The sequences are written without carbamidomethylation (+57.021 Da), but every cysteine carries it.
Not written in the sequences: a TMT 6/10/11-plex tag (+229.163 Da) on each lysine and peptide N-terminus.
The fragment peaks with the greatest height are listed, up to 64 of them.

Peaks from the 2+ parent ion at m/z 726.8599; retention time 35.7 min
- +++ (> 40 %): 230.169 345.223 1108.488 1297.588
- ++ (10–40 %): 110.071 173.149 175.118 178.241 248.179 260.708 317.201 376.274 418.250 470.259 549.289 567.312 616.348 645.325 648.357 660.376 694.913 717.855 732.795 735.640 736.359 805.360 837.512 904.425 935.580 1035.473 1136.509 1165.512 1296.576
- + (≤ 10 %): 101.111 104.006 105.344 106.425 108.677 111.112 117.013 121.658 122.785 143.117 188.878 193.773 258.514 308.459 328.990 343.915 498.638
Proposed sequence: STMVCAGGDGIR, secure
Elemental formula: C55[13C]4H102N17[15N]O20S2 | Error: -0.8 ppm | Intensity explained: 47% | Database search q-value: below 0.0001 | Organism: Felis catus | Observed mass: 1451.705 Da | Stretches of unproven order: A6-D9
Marked peaks:
- 175.12: y1
- 230.17: whole tag
- 317.20: b1
- 345.22: y3
- 418.25: b2
- 549.29: b3
- 645.33: y7
- 648.36: b4
- 717.86: precursor-H2O^2+
- 805.36: y8
- 904.43: y9
- 1035.47: y10
- 1108.49: b9
- 1136.51: y11
- 1165.51: b10

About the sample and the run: Species of origin: Felis catus. The sample: material: kidney cortex. The digest was prepared with trypsin. The instrument used was Orbitrap Fusion Lumos.